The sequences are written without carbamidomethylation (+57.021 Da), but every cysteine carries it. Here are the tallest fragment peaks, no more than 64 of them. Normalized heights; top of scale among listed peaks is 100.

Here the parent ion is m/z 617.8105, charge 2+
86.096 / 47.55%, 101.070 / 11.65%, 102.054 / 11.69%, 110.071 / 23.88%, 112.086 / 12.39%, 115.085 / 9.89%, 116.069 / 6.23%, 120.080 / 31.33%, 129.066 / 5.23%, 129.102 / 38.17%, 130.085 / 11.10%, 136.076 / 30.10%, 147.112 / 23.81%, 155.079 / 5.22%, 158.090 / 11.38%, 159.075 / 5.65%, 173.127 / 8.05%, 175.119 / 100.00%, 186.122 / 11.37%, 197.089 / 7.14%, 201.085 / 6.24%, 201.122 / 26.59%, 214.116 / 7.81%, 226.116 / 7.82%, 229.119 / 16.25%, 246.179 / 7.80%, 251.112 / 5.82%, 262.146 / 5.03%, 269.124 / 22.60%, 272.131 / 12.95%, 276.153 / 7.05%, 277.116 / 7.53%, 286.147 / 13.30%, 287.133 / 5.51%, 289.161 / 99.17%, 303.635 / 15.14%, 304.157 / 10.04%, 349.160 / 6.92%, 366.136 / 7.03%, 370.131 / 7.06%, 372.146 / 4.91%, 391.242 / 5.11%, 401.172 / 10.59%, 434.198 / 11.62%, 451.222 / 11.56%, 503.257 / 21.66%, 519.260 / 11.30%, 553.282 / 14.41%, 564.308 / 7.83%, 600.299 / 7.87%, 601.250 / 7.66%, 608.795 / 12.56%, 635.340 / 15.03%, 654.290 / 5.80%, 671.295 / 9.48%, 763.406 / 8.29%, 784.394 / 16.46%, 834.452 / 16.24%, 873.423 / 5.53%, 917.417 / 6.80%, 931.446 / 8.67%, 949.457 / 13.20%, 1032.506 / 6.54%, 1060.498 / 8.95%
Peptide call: ERDAQAIFER (confident)
Calculated mass: 1233.6102 Da
Precursor error: -3.0 ppm
Matched intensity: 49%
Bond coverage: 9 of 9
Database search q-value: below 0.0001
Species: Homo sapiens
Explained peaks: 175.12 = y1 | 86.10 = L/I immonium | 120.08 = F immonium | 269.12 = b2-NH3 | 784.39 = b7 | 834.45 = y7 | 635.34 = y5 | 553.28 = y9^2 | 286.15 = b2 | 949.46 = y8 | 272.13 = internal RD | 608.80 = precursor-H2O^2 | 112.09 = R-NH3 immonium | 102.05 = a1 | 101.07 = Q immonium | 434.20 = y3-NH3 | 451.22 = y3 | 158.09 = y1-NH3 | 401.17 = b3 | 304.16 = y2 | 671.30 = b6 | 1060.50 = b9 | 931.45 = b8 | 763.41 = y6 | 564.31 = y4 | 277.12 = internal FE | 654.29 = b6-NH3 | 287.13 = y2-NH3

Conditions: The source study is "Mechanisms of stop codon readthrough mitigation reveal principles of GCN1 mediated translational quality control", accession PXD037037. Species in the dataset: Caenorhabditis elegans and Homo sapiens. The protease here was trypsin. The spectra come from Q Exactive HF, and fragmentation was by HCD.